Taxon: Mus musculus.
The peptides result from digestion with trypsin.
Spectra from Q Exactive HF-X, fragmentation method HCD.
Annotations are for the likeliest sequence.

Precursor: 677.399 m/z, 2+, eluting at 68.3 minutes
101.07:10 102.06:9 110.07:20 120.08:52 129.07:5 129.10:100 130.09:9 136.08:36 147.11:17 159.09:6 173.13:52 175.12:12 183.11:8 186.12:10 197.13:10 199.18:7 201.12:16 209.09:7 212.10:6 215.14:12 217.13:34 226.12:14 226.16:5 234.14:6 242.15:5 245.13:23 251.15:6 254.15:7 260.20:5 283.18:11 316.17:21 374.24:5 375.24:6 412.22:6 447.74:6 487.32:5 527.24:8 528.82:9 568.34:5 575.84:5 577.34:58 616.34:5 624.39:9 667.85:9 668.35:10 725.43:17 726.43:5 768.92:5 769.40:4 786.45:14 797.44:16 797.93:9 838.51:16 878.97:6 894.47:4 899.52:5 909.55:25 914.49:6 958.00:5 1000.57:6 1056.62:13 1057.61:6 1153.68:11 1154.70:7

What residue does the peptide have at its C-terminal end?
Lysine, K.

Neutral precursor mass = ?
1352.783 Da, obtained as 2 × (m/z − 1.00728).

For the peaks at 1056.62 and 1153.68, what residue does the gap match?
The observed gap, 97.06, agrees with the residue mass of proline (P), 97.05.

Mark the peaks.
147.11 → y1
260.20 → y2
374.24 → y3
487.32 → y4
624.39 → y5
725.43 → y6
838.51 → y7
909.55 → y8
1056.62 → y9
528.82 → y9++
1153.68 → y10
577.34 → y10++
201.12 → b2
129.10 → y1-H2O
130.09 → y1-NH3
568.34 → y10-H2O++
183.11 → b2-H2O
173.13 → a2
197.13 → int(LT-H2O)
215.14 → int(LT)
217.13 → int(PF-CO)
245.13 → int(PF)
251.15 → int(HL)
316.17 → int(PFA)
110.07 → immonium H
120.08 → immonium F

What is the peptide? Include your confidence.
SLPFALTHLNLK (secure)